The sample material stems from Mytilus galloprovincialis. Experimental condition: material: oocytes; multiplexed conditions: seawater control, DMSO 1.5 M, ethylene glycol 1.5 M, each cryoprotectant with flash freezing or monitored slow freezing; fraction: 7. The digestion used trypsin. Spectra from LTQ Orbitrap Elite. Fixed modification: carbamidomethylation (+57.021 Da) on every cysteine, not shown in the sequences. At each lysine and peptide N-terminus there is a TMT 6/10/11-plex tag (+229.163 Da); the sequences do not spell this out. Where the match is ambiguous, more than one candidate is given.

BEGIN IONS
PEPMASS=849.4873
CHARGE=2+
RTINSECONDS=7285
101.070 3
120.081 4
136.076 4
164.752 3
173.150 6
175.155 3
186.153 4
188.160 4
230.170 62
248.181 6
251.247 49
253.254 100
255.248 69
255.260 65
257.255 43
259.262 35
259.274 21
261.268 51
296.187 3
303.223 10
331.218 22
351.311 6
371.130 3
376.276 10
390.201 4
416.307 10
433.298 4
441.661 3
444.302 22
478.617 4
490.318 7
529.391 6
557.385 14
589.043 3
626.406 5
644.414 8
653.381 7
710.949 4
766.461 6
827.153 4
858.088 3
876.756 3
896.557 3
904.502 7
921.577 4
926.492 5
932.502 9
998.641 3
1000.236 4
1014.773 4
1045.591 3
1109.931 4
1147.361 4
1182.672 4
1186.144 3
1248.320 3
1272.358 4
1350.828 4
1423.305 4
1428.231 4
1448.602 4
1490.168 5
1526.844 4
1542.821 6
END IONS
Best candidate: TLLSQCIYGGK (99%)
Precursor mass error: +0.8 ppm; Intensity explained: 27%; Protein: Dynein heavy chain 1, cytosolic (MGAL_10B028898, A0A8B6BRE7); Stretches of unproven order: none
Fragment ions: imm Q at 101.070, imm Y at 136.076, tag ion at 230.170, a1 at 303.223, b1 at 331.218, y1 at 376.276, a2 at 416.307, y2 at 433.298, b2 at 444.302, y3 at 490.318, a3 at 529.391, b3 at 557.385, b4-H2O at 626.406, b4 at 644.414, y4 at 653.381, y5 at 766.461, y6 at 926.492, b6 at 932.502, b7 at 1045.591